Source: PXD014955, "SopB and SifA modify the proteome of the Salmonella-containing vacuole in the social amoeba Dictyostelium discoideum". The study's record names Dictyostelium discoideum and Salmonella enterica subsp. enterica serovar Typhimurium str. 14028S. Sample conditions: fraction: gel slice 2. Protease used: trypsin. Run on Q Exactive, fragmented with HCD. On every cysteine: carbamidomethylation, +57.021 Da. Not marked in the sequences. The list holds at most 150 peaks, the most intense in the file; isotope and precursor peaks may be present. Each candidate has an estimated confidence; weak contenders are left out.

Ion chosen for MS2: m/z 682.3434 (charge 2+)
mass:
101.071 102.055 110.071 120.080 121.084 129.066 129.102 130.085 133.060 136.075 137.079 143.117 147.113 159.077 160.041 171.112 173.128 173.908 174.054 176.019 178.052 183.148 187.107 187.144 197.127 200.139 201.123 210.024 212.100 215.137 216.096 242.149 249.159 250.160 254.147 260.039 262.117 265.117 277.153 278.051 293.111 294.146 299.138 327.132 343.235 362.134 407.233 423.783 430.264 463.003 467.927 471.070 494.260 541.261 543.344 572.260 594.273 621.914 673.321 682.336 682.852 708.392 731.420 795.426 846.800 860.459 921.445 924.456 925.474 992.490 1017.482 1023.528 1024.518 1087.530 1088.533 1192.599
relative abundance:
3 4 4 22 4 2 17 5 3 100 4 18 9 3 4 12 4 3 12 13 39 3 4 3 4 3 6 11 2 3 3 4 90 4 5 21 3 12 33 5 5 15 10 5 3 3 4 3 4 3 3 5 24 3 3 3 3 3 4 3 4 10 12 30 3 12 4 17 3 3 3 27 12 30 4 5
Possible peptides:
* IYYESTISLM(+15.99)K | 99%
Mods: oxidation on M10; Monoisotopic mass: 1362.6741 Da; Mass error: -1.4 ppm; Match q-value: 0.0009; Taxon: Dictyostelium discoideum
Peak identities: y1 147.113, y2 294.146, y3 407.233, y4 494.260, y6 708.392, y7 795.426, y8 924.456, y9 1087.530, b2 277.153, y1-H2O 129.102, y1-NH3 130.085, y3-CH4SO 343.235, y4-CH4SO 430.264, y5-CH4SO 543.344, y9-CH4SO 1023.528, a2 249.159, precursor²⁺ 682.336, int(IS-CO) 173.128, int(TI-CO) 187.144, int(TI-H2O) 197.127, int(IS) 201.123, int(TI) 215.137, int(YE-CO) 265.117, int(YE) 293.111, int(YY-CO) 299.138, int(YY) 327.132, immonium E 102.055, immonium Y 136.075, immonium Y M+1 137.079, a2 M+1 250.160, y9 M+1 1088.533